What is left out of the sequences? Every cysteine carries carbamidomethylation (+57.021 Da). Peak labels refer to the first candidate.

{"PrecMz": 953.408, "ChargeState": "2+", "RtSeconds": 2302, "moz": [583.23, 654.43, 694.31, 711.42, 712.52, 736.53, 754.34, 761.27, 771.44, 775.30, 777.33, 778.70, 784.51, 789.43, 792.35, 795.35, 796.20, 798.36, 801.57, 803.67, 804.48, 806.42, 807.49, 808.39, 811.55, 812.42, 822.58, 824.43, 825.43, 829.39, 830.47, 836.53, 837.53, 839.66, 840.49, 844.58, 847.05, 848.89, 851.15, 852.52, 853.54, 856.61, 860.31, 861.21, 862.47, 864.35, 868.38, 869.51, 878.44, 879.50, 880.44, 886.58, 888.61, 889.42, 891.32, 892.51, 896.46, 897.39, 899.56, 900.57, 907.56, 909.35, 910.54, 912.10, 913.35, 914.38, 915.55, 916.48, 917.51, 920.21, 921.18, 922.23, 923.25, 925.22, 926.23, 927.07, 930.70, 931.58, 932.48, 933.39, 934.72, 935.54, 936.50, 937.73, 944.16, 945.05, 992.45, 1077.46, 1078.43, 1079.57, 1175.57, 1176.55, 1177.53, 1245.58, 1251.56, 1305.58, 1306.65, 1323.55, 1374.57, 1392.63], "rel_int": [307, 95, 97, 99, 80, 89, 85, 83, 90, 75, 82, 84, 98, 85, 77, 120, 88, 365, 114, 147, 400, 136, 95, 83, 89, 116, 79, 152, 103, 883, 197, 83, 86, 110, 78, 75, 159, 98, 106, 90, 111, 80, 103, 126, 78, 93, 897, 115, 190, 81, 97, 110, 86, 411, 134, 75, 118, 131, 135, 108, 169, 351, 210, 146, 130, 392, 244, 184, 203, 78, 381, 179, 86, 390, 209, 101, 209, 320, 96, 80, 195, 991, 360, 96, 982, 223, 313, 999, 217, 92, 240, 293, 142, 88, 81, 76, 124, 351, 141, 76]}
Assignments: y8 (829.39); y9 +Y (992.45); y12 +PSF (1323.55); b5 (583.23); b8 +PSF (914.38); b9 +Y (1077.46); b11 +PA (1245.58); b12 +E (1374.57); y12-H2O (1305.58); b8-NH3 (897.39); parent-H2O++ (944.16); y8 isotope (830.47); b8 isotope (915.55); b9 isotope (1078.43)
ID: HGEQMPSFYPAENLDNG (strong, 90%)
Chemical formula: C82H116N22O29S | Calculated monoisotopic mass: 1904.7999 Da | Cleavages seen: 5 of 16 | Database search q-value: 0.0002 | Precursor neutral mass: 1904.801 Da | Termini: one end was not made by the enzyme | Residues the ladder does not order: H1-M5, P6-F8, P10-A11, N13-G17

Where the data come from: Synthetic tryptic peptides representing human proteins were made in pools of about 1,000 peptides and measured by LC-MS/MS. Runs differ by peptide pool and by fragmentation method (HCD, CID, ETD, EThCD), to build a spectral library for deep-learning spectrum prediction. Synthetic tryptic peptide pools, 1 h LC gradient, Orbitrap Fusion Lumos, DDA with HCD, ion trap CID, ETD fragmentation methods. Conditions of this sample: run type: standard; material: synthetic tryptic peptide pool. Fragmentation was carried out by CID. Expect fragment mass errors of up to 0.5 m/z. Origin: chemical peptide synthesis.